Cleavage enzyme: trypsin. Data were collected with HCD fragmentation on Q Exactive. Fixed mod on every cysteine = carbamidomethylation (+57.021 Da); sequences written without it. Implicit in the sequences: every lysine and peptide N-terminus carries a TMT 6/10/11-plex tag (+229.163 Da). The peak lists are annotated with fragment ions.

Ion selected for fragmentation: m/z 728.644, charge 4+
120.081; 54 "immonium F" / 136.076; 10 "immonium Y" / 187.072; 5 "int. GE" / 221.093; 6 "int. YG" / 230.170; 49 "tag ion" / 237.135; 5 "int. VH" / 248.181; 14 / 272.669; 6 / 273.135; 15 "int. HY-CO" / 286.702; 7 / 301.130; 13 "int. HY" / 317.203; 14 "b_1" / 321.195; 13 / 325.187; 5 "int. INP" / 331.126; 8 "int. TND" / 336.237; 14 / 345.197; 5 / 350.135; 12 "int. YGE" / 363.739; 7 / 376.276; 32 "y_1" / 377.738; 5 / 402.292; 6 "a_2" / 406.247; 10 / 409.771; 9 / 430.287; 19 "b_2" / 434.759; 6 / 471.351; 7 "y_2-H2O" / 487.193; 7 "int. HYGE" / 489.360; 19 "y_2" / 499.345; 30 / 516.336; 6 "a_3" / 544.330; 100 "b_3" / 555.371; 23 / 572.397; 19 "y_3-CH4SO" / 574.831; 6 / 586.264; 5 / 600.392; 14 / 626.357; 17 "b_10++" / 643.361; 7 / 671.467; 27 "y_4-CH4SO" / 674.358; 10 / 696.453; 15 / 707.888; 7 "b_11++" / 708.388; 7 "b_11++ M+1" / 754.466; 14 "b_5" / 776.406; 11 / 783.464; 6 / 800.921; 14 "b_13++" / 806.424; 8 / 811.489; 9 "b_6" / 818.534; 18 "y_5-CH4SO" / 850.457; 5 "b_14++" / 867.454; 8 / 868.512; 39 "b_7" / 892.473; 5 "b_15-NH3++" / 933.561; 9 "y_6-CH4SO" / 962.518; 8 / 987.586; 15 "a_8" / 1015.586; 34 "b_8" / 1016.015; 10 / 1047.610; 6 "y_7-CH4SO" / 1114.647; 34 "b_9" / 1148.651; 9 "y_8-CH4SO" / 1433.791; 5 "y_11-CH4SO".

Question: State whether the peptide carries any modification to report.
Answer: Yes, the peptide carries oxidation on M20.

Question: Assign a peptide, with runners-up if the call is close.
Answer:
- SINPLGGFVHYGEVTNDFVM[+15.9949]LK (98%)

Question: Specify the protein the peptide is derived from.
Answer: Large ribosomal subunit protein uL3 (RPL3, P39023), residues 313 to 334.

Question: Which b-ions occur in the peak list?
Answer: b1, b2, b3, b5, b6, b7, b8, b9, b10, b11, b13 and b14.

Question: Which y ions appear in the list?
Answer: y1 and y2.

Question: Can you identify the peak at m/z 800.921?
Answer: mz=800.921; ion=b_13++; description=the first 13 residues (SINPLGGFVHYGE), charge 2+